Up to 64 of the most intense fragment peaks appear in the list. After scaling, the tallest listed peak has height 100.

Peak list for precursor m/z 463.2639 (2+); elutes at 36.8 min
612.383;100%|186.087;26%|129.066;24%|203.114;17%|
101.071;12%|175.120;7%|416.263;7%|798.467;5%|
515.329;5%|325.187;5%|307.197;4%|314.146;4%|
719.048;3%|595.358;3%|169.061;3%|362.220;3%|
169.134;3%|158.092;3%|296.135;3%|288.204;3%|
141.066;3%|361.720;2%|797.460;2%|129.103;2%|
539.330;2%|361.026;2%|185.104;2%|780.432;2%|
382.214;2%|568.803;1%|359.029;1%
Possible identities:
  GAGQPVQLR: confident
PTMs: none
Chemical formula: C39H68N14O12
Calculated mass: 924.5141 Da
Matched intensity: 79%
Neutral mass: 924.513 Da
Identified fragments: {"101.07": "a2", "129.07": "b2", "158.09": "a3", "175.12": "y1", "186.09": "b3", "288.20": "y2", "296.14": "b4-H2O", "314.15": "b4", "325.19": "int QPV", "416.26": "y3", "515.33": "y4", "595.36": "y5-NH3", "612.38": "y5", "780.43": "y7-NH3", "797.46": "y7"}

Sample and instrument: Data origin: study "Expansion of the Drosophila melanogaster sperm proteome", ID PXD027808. Species of origin: Drosophila melanogaster. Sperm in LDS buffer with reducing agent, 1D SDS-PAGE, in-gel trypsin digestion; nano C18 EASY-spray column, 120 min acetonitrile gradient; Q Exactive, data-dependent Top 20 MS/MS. Enzyme used for proteolysis: trypsin. The instrument used was Q Exactive.